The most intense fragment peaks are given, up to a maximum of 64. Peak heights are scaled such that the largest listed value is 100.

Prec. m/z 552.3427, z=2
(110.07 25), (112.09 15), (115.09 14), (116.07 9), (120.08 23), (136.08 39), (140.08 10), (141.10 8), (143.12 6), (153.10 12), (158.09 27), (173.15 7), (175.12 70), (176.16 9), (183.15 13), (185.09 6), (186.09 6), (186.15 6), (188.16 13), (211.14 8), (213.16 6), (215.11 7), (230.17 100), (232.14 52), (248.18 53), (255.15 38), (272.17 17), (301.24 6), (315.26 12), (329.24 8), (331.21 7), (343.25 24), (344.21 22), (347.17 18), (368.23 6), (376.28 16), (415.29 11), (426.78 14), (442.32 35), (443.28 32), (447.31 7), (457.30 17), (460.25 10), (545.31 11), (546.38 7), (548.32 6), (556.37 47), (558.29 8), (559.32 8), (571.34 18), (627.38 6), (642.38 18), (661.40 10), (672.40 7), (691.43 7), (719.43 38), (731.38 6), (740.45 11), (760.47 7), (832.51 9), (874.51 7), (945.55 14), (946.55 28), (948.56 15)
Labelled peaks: y1 +R 175.12, y2 +P 272.17, y4 +YL 548.32, y5 +L 661.40, y5²⁺ 331.21, y6 +V 760.47, b1 +[TMT6plex]-N 344.21, b2 +V 443.28, b3 +L 556.37, b4 +Y 719.43, b5 +L 832.51, y1-NH3 158.09, y2-NH3 255.15, y3-NH3 368.23, a2 415.29, a4 691.43, R-NH3 immonium 112.09, Y immonium 136.08, cleaved tag 230.17
Top candidate: [TMT6plex]-NVLYLPR
Assignment confidence: 99%
Chemical formula: C49[13C]4H87N12[15N]O12 | Theoretical neutral mass: 1102.6702 Da | Error: +0.6 ppm | Explained intensity: 45% | Bond coverage: 6 of 6 | Protein: DUF3291 domain-containing protein (Synpcc7942_2103, Q31LD6) | Location: 13-19 | Protein's organism: Synechococcus elongatus | Observed mass: 1102.671 Da | Order not shown by the fragments: none

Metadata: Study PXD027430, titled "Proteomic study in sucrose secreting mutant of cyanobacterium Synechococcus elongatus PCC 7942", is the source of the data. The sample was sourced from Synechococcus elongatus PCC 7942 = FACHB-805. Conditions of this sample: strain: PCC 7942. Protease: trypsin. Instrument of acquisition: Q Exactive HF.